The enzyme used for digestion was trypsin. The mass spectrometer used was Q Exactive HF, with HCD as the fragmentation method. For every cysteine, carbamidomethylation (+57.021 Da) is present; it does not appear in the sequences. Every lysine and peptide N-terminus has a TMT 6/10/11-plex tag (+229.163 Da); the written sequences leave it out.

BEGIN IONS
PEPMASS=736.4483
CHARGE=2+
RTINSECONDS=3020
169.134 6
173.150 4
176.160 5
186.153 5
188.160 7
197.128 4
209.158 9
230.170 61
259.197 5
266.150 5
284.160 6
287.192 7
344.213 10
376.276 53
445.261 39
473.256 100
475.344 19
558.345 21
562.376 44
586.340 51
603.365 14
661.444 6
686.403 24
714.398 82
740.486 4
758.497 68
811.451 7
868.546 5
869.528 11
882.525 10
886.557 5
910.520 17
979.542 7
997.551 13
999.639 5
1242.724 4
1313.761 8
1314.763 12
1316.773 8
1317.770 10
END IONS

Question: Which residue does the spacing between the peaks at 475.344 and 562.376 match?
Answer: Observed 87.032, residue mass 87.032, matched to serine (S).

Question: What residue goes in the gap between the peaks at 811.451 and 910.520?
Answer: The difference is 99.069, which corresponds to valine (V), residue mass 99.068.

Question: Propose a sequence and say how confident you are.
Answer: GGEIQPVSVK
P(correct): 99%

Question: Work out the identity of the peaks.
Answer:
169.134 internal-PV-CO
197.128 internal-PV
230.170 whole tag
259.197 a1+
266.150 internal-PVS-H2O
284.160 internal-PVS
287.192 b1+
344.213 b2+
376.276 y1+
445.261 a3+
473.256 b3+
475.344 y2+
558.345 a4+
562.376 y3+
586.340 b4+
661.444 y4+
686.403 a5+
714.398 b5+
740.486 y5-H2O+
758.497 y5+
811.451 b6+
868.546 y6-H2O+
869.528 y6-NH3+
882.525 a7+
886.557 y6+
910.520 b7+
979.542 b8-H2O+
997.551 b8+
999.639 y7+